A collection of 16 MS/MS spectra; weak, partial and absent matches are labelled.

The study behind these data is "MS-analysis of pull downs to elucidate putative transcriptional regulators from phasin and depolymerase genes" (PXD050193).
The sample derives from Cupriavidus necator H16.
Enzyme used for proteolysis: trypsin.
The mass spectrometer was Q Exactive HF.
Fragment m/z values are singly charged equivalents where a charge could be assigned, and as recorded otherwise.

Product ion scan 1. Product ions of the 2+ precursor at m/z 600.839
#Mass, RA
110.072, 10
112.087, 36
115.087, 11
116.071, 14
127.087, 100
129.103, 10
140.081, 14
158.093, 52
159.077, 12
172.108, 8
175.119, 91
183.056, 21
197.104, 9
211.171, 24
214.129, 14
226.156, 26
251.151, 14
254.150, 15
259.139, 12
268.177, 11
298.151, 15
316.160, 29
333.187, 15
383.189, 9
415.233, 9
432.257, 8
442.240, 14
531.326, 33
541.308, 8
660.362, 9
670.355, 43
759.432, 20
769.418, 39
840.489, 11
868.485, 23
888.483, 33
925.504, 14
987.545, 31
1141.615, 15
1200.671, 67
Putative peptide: [+57.0215]-RVEVEVVGTR
Est. probability: 0.90
Molecular formula: C50H89N17O17; Theoretical neutral mass: 1199.6622 Da; Source protein: OmpA family protein (H16_A0788, Q0KDI6); Order not fixed by the main ion series: none
Matched peaks: 112.09: Imm-R-NH3; 158.09: y1-NH3+; 159.08: internal-GT; 175.12: y1+; 214.13: b1+; 259.14: y2-NH3+; 316.16: y3-NH3+; 333.19: y3+; 415.23: y4-NH3+; 432.26: y4+; 442.24: b3+; 531.33: y5+; 541.31: b4+; 660.36: y6+; 670.36: b5+; 759.43: y7+; 769.42: b6+; 840.49: a7+; 868.49: b7+; 888.48: y8+; 925.50: b8+; 987.55: y9+; 1200.67: precursor+

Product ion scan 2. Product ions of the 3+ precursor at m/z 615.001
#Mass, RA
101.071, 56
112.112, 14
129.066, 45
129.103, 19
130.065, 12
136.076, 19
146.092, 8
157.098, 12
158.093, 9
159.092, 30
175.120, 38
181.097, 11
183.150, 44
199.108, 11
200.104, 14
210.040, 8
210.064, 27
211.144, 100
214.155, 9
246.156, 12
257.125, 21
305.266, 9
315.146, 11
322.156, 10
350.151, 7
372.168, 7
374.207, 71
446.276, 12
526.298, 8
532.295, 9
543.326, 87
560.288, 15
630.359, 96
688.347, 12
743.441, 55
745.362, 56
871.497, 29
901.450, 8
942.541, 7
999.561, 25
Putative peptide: [+26.0157]-LAYWQGVGAQLSPTVAR
Est. probability: 0.90
Theoretical neutral mass: 1841.9788 Da; Source protein: Small ribosomal subunit protein bS16 (rpsP, Q0KD81); Order not fixed by the main ion series: L1-A2, T14-V15
Matched peaks: 101.07: Imm-Q; 112.11: a1+; 129.07: internal-GA; 129.10: internal-GV-CO; 136.08: Imm-Y; 157.10: internal-GV; 158.09: y1-NH3+; 159.09: Imm-W; 175.12: y1+; 181.10: internal-PT-H2O; 183.15: a2+; 199.11: internal-PT; 200.10: internal-AQ; 211.14: b2+; 246.16: y2+; 257.13: internal-GAQ; 315.15: internal-WQ; 322.16: internal-YW-CO; 350.15: internal-YW; 372.17: internal-WQG; 374.21: b3+; 446.28: y4+; 526.30: y5-NH3+; 532.30: a4+; 543.33: y5+; 560.29: b4+; 630.36: y6+; 688.35: b5+; 743.44: y7+; 745.36: b6+; 871.50: y8+; 901.45: b8+; 942.54: y9+; 999.56: y10+

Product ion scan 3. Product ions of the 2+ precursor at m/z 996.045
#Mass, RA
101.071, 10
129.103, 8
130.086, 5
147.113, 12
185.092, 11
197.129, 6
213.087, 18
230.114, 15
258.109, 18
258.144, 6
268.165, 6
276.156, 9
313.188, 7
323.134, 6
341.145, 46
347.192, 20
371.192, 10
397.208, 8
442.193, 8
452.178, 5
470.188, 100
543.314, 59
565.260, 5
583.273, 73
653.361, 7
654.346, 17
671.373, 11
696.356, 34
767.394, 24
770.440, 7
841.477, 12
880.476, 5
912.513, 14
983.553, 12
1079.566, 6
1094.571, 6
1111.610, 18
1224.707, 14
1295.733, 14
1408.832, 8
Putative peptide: [+26.0157]-DAQELLAIQAAAVQPVAEK
Est. probability: 0.90
Theoretical neutral mass: 1990.0735 Da; Source protein: Phasin (phaP1, Q0KBV4); Order not fixed by the main ion series: D1-A2, P15-V16
Matched peaks: 101.07: Imm-Q; 129.10: y1-H2O+; 130.09: y1-NH3+; 147.11: y1+; 185.09: a2+; 197.13: internal-PV; 213.09: b2+; 230.11: internal-QE-CO; 258.11: internal-QE; 258.14: y2-H2O+; 268.17: internal-PVA; 276.16: y2+; 313.19: internal-AIQ; 323.13: b3-H2O+; 341.15: b3+; 347.19: y3+; 371.19: internal-QEL; 397.21: internal-PVAE; 442.19: a4+; 452.18: b4-H2O+; 470.19: b4+; 543.31: y5+; 565.26: b5-H2O+; 583.27: b5+; 653.36: y6-H2O+; 654.35: y6-NH3+; 671.37: y6+; 696.36: b6+; 767.39: b7+; 770.44: y7+; 841.48: y8+; 880.48: b8+; 912.51: y9+; 983.55: y10+; 1079.57: b10+; 1111.61: y11+; 1295.73: y13+

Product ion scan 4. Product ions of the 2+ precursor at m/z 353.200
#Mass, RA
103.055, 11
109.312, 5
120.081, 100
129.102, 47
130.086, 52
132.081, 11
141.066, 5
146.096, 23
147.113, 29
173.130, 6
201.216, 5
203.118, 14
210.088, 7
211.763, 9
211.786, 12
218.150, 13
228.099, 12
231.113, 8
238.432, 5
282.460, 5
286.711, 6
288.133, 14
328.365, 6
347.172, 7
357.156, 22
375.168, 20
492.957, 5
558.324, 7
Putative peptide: [+26.0157]-FGGSLAK
Est. probability: 0.80
Matched peaks: 120.08: Imm-F; 129.10: y1-H2O+; 130.09: y1-NH3+; 146.10: a1+; 147.11: y1+; 203.12: a2+; 218.15: y2+; 231.11: b2+; 288.13: b3+; 347.17: a4+; 357.16: b4-H2O+; 375.17: b4+

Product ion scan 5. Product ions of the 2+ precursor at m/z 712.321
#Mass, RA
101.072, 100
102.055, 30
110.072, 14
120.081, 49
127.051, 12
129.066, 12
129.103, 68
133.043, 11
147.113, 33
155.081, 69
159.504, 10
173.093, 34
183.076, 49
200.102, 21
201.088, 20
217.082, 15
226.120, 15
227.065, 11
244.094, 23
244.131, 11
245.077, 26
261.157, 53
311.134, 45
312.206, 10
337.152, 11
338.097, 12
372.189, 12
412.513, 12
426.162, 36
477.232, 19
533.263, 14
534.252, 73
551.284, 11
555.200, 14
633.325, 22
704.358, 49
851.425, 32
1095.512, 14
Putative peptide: EAQDEFAVGSQ[+0.9840]NK
Est. probability: 0.90
Other possibilities: EAQDEFAVGSQN[+0.9840]K, 0.05
The fragments leave the site open.
Molecular formula: C59H90N16O25; Theoretical neutral mass: 1422.6263 Da; Source protein: Acetyl-CoA acetyltransferase (phaA, P14611); Order not fixed by the main ion series: E1-A2, Q3-E5, S10-Q11
Matched peaks, taking the likeliest candidate: 101.07: Imm-Q; 102.06: a1+; 120.08: Imm-F; 129.10: y1-H2O+; 147.11: y1+; 173.09: a2+; 183.08: b2-H2O+; 200.10: internal-AQ; 201.09: b2+; 217.08: internal-SQ[+0.9840]; 227.07: internal-DE-H2O; 244.09: internal-QD; 244.13: y2-NH3+; 245.08: internal-DE; 261.16: y2+; 311.13: b3-H2O+; 372.19: y3-H2O+; 426.16: b4-H2O+; 477.23: y4+; 534.25: y5+; 555.20: b5-H2O+; 633.33: y6+; 704.36: y7+; 851.43: y8+

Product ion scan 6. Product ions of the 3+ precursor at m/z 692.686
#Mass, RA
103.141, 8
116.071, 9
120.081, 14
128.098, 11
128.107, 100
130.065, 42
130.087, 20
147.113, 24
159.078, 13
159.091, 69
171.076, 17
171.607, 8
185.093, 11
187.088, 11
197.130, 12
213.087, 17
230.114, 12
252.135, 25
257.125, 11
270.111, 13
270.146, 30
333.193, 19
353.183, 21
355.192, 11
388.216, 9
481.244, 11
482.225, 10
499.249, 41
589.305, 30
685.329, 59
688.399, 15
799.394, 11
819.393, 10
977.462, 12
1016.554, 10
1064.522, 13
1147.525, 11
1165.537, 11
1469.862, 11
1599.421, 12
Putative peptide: [+42.0106]-INTQWLLTSGTTEANAWK
Est. probability: 0.90
Molecular formula: C93H142N24O30; Theoretical neutral mass: 2075.0324 Da; Source protein: Streptavidin (P22629); Order not fixed by the main ion series: I1-N2, T3-Q4, G10-T11, T12-E13, A14-A16
Matched peaks: 128.11: a1+; 130.09: y1-NH3+; 147.11: y1+; 159.08: internal-GT; 159.09: Imm-W; 230.11: internal-TQ; 252.14: b2-H2O+; 257.13: internal-ANA; 270.15: b2+; 333.19: y2+; 353.18: b3-H2O+; 481.24: b4-H2O+; 482.23: b4-NH3+; 499.25: b4+; 589.31: y5+; 685.33: b5+; 819.39: y7+; 977.46: y9+; 1064.52: y10+; 1147.53: y11-H2O+; 1165.54: y11+

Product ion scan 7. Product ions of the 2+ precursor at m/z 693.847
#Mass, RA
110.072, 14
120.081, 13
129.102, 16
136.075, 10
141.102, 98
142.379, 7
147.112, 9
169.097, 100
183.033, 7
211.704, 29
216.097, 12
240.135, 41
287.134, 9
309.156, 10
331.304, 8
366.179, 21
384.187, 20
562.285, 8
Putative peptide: [+26.0157]-AAASGAAADLSAAADK
Est. probability: 0.40
Matched peaks: 129.10: y1-H2O+; 141.10: a2+; 147.11: y1+; 169.10: b2+; 216.10: internal-ASG; 240.14: b3+; 287.13: internal-AASG; 309.16: b4-H2O+; 366.18: b5-H2O+; 384.19: b5+; 562.29: y6+

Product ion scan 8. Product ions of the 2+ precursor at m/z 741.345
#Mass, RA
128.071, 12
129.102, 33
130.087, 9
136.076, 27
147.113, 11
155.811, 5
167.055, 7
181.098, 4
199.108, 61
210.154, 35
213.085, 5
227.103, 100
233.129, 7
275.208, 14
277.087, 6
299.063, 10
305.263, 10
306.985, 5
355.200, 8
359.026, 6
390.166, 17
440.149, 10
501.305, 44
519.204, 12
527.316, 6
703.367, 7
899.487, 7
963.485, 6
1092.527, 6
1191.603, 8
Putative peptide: [+26.0157]-EAYEM[+15.9949]LSDPEKK
Est. probability: 0.90
Theoretical neutral mass: 1480.6756 Da; Source protein: Chaperone protein DnaJ (dnaJ, Q0K758); Order not fixed by the main ion series: E1-A2, M5-L6, S7-D8, P9-E10
Matched peaks: 128.07: a1+; 129.10: y1-H2O+; 130.09: y1-NH3+; 136.08: Imm-Y; 147.11: y1+; 199.11: a2+; 227.10: b2+; 275.21: y2+; 277.09: internal-EM[+15.9949]; 355.20: internal-PEK; 390.17: b3+; 440.15: internal-YEM[+15.9949]; 501.31: y4+; 703.37: y6+; 899.49: y8-CH4SO+; 963.49: y8+; 1092.53: y9+

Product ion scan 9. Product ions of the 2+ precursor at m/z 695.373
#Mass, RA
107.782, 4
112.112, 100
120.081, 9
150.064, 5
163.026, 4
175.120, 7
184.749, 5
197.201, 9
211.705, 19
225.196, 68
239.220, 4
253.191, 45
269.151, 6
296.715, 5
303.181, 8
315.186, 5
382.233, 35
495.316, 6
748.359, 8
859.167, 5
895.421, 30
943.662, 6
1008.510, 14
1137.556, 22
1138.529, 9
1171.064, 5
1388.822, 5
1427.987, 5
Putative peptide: [+26.0157]-ILEIFQTSEQR
Est. probability: 0.80
Matched peaks: 112.11: a1+; 120.08: Imm-F; 175.12: y1+; 225.20: a2+; 253.19: b2+; 303.18: y2+; 382.23: b3+; 495.32: b4+; 748.36: y6+; 895.42: y7+; 1008.51: y8+; 1137.56: y9+

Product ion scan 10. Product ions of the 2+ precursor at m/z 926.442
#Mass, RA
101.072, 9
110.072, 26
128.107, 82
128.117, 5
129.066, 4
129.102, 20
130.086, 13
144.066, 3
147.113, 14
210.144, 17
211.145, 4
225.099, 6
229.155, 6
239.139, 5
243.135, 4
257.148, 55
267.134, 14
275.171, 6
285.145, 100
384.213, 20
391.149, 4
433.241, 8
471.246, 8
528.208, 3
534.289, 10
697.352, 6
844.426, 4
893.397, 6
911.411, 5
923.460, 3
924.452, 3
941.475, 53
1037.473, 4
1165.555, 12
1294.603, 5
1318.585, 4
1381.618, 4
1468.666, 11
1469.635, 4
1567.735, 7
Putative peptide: [+42.0106]-IEVSSESHPFYTGTQK
Est. probability: 0.85
Molecular formula: C82H122N20O29; Theoretical neutral mass: 1850.8687 Da; Source protein: Large ribosomal subunit protein bL31B (rpmE2, Q0K929); Order not fixed by the main ion series: I1-E2, S7-H8, G13-T14
Matched peaks: 101.07: Imm-Q; 110.07: Imm-H; 128.11: a1+; 129.10: y1-H2O+; 130.09: y1-NH3+; 147.11: y1+; 225.10: internal-SH; 257.15: a2+; 267.13: b2-H2O+; 275.17: y2+; 285.15: b2+; 384.21: b3+; 391.15: internal-SSES; 433.24: y4+; 471.25: b4+; 534.29: y5+; 697.35: y6+; 844.43: y7+; 893.40: b8-H2O+; 911.41: b8+; 923.46: y8-H2O+; 924.45: y8-NH3+; 941.48: y8+; 1165.56: y10+; 1294.60: y11+; 1318.59: b11+; 1468.67: y13+; 1567.74: y14+

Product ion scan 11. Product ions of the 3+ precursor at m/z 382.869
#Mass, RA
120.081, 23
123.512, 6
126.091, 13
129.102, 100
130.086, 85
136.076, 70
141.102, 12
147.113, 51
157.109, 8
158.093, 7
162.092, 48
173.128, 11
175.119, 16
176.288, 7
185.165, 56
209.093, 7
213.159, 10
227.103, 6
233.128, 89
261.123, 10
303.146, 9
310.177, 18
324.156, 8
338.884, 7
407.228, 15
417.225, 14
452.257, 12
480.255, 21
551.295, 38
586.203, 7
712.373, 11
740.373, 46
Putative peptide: [+26.0157]-AYRPPEPYK
Est. probability: 0.75
Matched peaks: 129.10: y1-H2O+; 130.09: y1-NH3+; 136.08: Imm-Y; 147.11: y1+; 209.09: internal-PE-H2O; 227.10: internal-PE; 233.13: a2+; 261.12: b2+; 310.18: y2+; 324.16: internal-PPE; 407.23: y3+; 417.23: b3+; 480.26: internal-RPPE; 712.37: y6-H2O+; 740.37: b6+

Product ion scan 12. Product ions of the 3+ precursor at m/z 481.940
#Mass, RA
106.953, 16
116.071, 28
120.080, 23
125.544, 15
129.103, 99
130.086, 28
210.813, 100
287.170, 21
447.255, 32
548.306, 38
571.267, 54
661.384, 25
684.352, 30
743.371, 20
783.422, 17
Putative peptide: not identified

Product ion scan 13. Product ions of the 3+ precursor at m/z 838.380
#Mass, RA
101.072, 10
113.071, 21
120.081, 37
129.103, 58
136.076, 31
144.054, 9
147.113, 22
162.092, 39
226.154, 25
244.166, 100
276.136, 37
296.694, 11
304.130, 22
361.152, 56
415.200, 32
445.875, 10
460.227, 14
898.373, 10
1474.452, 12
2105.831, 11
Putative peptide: [+26.0157]-YNGVFQEC[+57.0215]C[+57.0215]QAEDKGAC[+57.0215]LLPK
Est. probability: 0.40
Matched peaks: 101.07: Imm-Q; 120.08: Imm-F; 129.10: y1-H2O+; 136.08: Imm-Y; 147.11: y1+; 162.09: a1+; 226.15: y2-H2O+; 244.17: y2+; 276.14: a2+; 304.13: b2+; 361.15: b3+; 460.23: b4+; 898.37: b15-NH3++

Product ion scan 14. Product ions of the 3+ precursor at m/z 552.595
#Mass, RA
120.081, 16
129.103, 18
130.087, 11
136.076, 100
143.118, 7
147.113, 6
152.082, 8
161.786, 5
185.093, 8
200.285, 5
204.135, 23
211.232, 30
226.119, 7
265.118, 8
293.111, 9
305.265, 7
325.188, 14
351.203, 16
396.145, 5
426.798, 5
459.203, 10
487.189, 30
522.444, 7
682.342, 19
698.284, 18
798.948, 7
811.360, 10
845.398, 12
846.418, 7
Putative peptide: [+42.0106]-HSGYPGGIYETTFGK
Est. probability: 0.80
Matched peaks: 120.08: Imm-F; 129.10: y1-H2O+; 130.09: y1-NH3+; 136.08: Imm-Y; 147.11: y1+; 152.08: a1+; 204.14: y2+; 265.12: internal-YE-CO; 293.11: internal-YE; 325.19: internal-PGGI; 351.20: y3+; 487.19: b4+; 682.34: y6+; 698.28: b7+; 811.36: b8+; 845.40: y7+

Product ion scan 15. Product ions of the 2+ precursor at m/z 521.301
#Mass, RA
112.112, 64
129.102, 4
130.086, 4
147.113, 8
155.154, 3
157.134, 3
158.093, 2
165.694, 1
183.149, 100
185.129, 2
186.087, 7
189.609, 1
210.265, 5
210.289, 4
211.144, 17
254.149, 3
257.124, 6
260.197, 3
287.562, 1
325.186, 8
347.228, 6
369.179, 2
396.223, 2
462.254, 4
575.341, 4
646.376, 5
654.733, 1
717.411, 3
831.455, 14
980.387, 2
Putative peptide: [+26.0157]-ALNAALDSIK
Est. probability: 0.85
Theoretical neutral mass: 1040.5866 Da; Source protein: DNA-binding protein HU family (hupB3, Q0K1U9); Order not fixed by the main ion series: A1-L2
Matched peaks: 129.10: y1-H2O+; 130.09: y1-NH3+; 147.11: y1+; 157.13: internal-AL-CO; 158.09: internal-NA-CO; 183.15: a2+; 185.13: internal-AL; 186.09: internal-NA; 211.14: b2+; 257.12: internal-NAA; 260.20: y2+; 325.19: b3+; 347.23: y3+; 396.22: b4+; 462.25: y4+; 575.34: y5+; 646.38: y6+; 717.41: y7+; 831.46: y8+

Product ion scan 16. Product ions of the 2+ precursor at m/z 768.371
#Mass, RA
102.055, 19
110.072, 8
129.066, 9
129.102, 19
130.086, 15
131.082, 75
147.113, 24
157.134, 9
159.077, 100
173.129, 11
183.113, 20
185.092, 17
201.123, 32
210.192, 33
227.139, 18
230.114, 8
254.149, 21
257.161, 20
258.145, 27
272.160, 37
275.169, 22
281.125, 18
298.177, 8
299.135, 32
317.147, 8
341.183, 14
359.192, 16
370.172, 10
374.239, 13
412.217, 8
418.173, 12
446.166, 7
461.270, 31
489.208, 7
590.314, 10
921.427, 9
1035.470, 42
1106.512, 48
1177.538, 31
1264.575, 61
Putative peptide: SAISAANN[-17.0265]AYESVQK
Est. probability: 0.55
Other possibilities: SAISAAN[-17.0265]NAYESVQK, 0.15
The fragments leave the site open.
Matched peaks, taking the likeliest candidate: 102.06: Imm-E; 129.10: y1-H2O+; 130.09: y1-NH3+; 131.08: a2+; 147.11: y1+; 159.08: b2+; 173.13: internal-IS-CO; 183.11: internal-IS-H2O; 201.12: internal-IS; 230.11: internal-SAA; 254.15: b3-H2O+; 257.16: y2-H2O+; 258.15: y2-NH3+; 272.16: b3+; 275.17: y2+; 341.18: b4-H2O+; 359.19: b4+; 374.24: y3+; 412.22: b5-H2O+; 446.17: internal-NN[-17.0265]AY; 461.27: y4+; 590.31: y5+; 921.43: y8+; 1035.47: y9+; 1106.51: y10+; 1177.54: y11+; 1264.58: y12+